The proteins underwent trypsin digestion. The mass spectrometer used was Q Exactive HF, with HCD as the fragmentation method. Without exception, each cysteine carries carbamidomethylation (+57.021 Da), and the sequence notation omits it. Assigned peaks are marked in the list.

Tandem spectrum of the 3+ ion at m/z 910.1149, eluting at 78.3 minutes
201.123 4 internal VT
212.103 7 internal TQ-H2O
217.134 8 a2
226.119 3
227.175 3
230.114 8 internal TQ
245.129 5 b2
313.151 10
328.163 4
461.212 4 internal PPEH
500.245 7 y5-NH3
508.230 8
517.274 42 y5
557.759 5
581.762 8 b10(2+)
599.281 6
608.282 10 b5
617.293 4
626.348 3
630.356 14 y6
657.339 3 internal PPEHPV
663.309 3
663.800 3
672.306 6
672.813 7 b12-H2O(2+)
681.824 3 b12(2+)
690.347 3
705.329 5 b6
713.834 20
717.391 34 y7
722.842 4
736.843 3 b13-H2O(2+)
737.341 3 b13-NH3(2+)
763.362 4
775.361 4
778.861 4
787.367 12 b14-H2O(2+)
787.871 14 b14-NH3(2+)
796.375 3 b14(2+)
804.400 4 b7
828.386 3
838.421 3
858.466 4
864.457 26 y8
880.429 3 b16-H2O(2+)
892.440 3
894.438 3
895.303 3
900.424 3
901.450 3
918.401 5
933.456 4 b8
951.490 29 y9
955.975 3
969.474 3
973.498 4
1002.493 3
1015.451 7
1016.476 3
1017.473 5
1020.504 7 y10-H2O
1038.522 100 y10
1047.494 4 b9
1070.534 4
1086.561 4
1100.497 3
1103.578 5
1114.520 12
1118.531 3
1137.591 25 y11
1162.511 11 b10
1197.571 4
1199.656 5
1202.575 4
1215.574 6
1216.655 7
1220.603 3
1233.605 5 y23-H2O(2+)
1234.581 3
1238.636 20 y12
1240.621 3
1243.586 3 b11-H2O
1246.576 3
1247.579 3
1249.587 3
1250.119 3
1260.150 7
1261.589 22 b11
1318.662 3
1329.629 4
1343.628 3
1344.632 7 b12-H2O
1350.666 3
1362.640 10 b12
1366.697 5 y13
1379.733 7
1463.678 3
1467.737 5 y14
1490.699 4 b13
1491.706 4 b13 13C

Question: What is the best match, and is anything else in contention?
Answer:
- FPPEHPVENDVTQTVSSFSLPASSR (0.99)

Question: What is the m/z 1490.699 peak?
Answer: m/z 1490.699, ion b13, the first 13 residues (FPPEHPVENDVTQ), charge 1+.

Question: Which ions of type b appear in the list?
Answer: b2, b5, b6, b7, b8, b9, b10, b11, b12, b13 and b14.

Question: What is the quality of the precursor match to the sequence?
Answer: The error is +3.2 ppm, given a calculated m/z of 910.1120.

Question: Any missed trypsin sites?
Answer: No missed cleavages.